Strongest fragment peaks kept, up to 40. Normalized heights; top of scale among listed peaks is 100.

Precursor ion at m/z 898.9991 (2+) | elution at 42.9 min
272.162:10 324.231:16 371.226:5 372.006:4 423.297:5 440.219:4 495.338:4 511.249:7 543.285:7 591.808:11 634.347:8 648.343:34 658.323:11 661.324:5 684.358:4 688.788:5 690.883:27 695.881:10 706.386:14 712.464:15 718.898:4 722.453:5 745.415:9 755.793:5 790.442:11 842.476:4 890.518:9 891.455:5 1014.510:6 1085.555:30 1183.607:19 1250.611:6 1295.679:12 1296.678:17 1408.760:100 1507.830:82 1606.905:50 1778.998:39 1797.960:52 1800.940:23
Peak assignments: 712.464 -> y7, 1014.510 -> b10, 1085.555 -> b11, 543.285 -> b11++, 591.808 -> b12++, 1295.679 -> b13, 648.343 -> b13++, 1408.760 -> b14, 1507.830 -> b15, 1606.905 -> b16, 272.162 -> y3-H2O, 371.226 -> y4-H2O, 440.219 -> b5-H2O, 511.249 -> b6-H2O, 695.881 -> b14-H2O++, 745.415 -> b15-H2O++, 324.231 -> int. PLI, 423.297 -> int. PLIV, 1296.678 -> b13 iso1
Candidate: GAVETAEKLDAPLIVVAT, probability 0.90
Modified residues: none
Formula: C80H137N19O27
Explained intensity: 62%
Neutral mass: 1795.984 Da
Termini: one end was not made by the enzyme
Residues whose order the peaks leave open: G1-D10, A17-T18

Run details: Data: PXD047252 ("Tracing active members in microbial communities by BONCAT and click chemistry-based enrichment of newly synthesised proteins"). Species listed for the study: Saccharomyces cerevisiae and Escherichia coli str. K-12 substr. W3110. Sample details: extract: newly synthesised protein eluate (amino acid-blocked streptavidin beads). The peptides result from digestion with trypsin. Acquisition was done on Bruker Daltonics timsTOF series.